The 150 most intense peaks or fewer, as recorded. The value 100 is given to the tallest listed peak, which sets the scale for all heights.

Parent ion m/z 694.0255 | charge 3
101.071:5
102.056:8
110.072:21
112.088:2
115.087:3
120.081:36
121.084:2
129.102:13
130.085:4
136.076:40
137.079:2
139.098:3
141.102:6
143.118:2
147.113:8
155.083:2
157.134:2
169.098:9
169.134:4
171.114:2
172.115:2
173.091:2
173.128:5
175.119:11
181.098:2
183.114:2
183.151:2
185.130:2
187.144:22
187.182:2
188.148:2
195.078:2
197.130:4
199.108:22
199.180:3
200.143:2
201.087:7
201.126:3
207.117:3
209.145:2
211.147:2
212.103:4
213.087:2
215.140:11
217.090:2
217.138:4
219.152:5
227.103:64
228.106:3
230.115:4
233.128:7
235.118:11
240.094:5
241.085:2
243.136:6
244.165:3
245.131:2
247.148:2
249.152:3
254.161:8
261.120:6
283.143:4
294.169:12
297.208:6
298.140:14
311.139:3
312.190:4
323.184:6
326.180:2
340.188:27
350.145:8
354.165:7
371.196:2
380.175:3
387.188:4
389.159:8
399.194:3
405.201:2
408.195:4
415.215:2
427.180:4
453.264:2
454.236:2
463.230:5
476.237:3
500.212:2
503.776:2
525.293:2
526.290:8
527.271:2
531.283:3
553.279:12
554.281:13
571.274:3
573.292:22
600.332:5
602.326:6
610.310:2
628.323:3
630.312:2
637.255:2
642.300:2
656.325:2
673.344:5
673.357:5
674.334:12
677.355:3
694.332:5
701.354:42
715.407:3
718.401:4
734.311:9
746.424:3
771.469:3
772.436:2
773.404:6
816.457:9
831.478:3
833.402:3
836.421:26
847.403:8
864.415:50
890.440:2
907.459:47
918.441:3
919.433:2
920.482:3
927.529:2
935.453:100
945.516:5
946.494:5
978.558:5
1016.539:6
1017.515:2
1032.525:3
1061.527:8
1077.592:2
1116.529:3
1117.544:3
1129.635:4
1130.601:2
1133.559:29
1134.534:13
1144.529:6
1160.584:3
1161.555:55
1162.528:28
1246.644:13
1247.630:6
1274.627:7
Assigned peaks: 147.113 [y1 +K]; 405.201 [y3 +EE]; 476.237 [y4 +A]; 573.292 [y5 +P]; 674.334 [y6 +T]; 773.404 [y7 +V]; 920.482 [y8 +F]; 215.140 [b2 +TI]; 677.355 [b6]; 946.494 [b9 +PTA]; 1061.527 [b10 +D]; 1160.584 [b11 +V]; 129.102 [y1-H2O]; 130.085 [y1-NH3]; 387.188 [y3-H2O]; 656.325 [y6-H2O]; 197.130 [b2-H2O]; 187.144 [a2]; 102.056 [imm E]; 110.072 [imm H]; 120.081 [imm F]; 121.084 [imm F iso1]; 188.148 [a2 iso1]
ID: TILPHDPTADVFVTPAEEK
Reliability: 0.95
Modified residues: none
Elemental formula: C94H146N22O31
Calculated monoisotopic mass: 2079.0524 Da
Precursor mass error: +1.1 ppm
Matched intensity: 17%
Backbone bonds with an ion: 11 of 18
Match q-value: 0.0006

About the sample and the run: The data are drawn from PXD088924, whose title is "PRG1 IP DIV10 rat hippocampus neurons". Sample from Rattus norvegicus. The sample: material: primary hippocampal neurons, immunoprecipitate; time: 10 days in vitro. The digestion used trypsin. Measured on Q Exactive HF-X. Note that fragments of known charge are reported as if singly charged.